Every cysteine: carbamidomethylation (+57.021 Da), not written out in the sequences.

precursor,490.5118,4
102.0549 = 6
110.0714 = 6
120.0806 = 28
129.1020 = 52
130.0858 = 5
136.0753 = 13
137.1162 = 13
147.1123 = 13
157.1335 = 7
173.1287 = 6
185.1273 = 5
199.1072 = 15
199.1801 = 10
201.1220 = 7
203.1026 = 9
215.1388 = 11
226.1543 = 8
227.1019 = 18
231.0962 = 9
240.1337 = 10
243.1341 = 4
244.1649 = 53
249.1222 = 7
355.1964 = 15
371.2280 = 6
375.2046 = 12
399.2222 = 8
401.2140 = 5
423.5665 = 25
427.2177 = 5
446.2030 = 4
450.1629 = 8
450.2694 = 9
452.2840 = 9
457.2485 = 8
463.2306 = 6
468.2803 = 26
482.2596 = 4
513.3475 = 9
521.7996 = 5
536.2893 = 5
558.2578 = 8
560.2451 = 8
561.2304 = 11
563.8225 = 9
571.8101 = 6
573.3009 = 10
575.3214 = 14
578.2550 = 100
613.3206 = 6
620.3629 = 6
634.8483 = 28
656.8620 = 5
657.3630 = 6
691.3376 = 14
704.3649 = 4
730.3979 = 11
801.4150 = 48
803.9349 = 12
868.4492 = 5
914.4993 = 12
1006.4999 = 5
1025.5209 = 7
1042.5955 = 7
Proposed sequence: KNGYDLPEKLPESLMPK, probability 0.99
Modifications: none
Calculated monoisotopic mass: 1958.0183 Da
Matched intensity: 68%
Cleavages seen: 11 of 16
Protein match: RalBP1-associated Eps domain-containing protein 1 (REPS1, Q96D71)
Organism: Homo sapiens
Residues the ladder does not order: K1-Y4, P7-E8, S13-L14
Fragment matches: 102.0549: Imm-E; 129.1020: y1-18; 130.0858: y1-17; 136.0753: Imm-Y; 147.1123: y1; 173.1287: int. SL-28; 199.1072: int. PE-28; 201.1220: int. SL; 226.1543: y2-18; 227.1019: int. PE; 244.1649: y2; 355.1964: int. PEK; 371.2280: int. EKL; 375.2046: y3; 401.2140: y7^2; 423.5665: y11^3; 427.2177: int. LPES; 446.2030: b4-17; 450.1629: int. NGYD; 463.2306: b4; 468.2803: int. LPEK; 521.7996: y9^2; 558.2578: int. PESLM; 560.2451: b5-18; 561.2304: b5-17; 575.3214: y5; 578.2550: b5; 634.8483: y11^2; 691.3376: b6; 704.3649: y6; 801.4150: y7; 914.4993: y8; 1042.5955: y9

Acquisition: This one is from Homo sapiens. The sample: extract: whole proteome; method: triplex SILAC (light/medium/heavy), basic reversed-phase fractionation, Q Exactive; silac mix: light lenalidomide 1 uM, medium lenalidomide 10 uM, heavy DMSO; fraction: 11. Protease used: trypsin. These are HCD spectra.